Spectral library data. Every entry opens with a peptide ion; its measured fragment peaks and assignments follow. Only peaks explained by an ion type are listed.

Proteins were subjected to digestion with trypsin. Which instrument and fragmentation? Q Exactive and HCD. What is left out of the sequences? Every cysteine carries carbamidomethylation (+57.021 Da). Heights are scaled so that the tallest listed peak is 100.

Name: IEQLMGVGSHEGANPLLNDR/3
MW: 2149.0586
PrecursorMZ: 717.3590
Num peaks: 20
175.1190 73 y1+
215.1388 69 a2+
243.1328 53 b2+
353.1830 23 b3-H2O+
371.1918 57 b3+
466.2661 24 b4-H2O+
484.2784 40 b4+
517.2729 22 y4+
690.3383 47 y13++
727.4139 45 y6+
768.3841 100 y15++
833.9010 88 y16++
841.4503 25 y7+
865.4396 32 b17-NH3++
890.4454 59 y17++
945.4810 25 y18-H2O++
945.9631 55 y18-NH3++
954.4752 42 y18++
969.5162 36 y9+
1098.5503 26 y10+
Conf.: high